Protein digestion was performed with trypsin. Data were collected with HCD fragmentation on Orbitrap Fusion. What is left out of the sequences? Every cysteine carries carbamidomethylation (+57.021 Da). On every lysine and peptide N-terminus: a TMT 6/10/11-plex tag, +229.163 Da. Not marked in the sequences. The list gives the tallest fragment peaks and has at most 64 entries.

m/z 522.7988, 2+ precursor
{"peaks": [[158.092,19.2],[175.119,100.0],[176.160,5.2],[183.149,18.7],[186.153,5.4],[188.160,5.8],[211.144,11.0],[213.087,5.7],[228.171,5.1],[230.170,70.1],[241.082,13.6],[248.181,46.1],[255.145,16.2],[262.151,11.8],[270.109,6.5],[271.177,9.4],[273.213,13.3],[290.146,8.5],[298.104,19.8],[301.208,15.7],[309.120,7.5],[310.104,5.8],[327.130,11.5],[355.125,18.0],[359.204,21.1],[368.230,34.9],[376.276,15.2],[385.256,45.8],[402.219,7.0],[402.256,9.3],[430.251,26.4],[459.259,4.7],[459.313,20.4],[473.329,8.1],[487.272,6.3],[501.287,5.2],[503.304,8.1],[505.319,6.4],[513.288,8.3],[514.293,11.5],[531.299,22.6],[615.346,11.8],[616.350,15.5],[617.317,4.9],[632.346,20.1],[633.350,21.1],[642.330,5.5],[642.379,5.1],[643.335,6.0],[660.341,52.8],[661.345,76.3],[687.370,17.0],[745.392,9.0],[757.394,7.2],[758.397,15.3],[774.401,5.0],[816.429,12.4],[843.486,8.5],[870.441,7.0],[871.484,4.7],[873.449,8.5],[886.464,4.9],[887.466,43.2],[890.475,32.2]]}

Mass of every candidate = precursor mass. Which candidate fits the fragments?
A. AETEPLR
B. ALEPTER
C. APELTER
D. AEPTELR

Candidate A. Counting the matched b and y ions gives 8 for A, 2 for B, 2 for C and 5 for D.

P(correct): 0.99
Peak annotations: 175.119 y1, 385.256 y3, 615.346 y5, 301.208 b1, 430.251 b2, 531.299 b3, 660.341 b4, 757.394 b5, 158.092 y1-NH3, 271.177 y2-NH3, 368.230 y3-NH3, 513.288 b3-H2O, 642.330 b4-H2O, 273.213 a1, 402.256 a2, 503.304 a3, 632.346 a4, 230.170 intact tag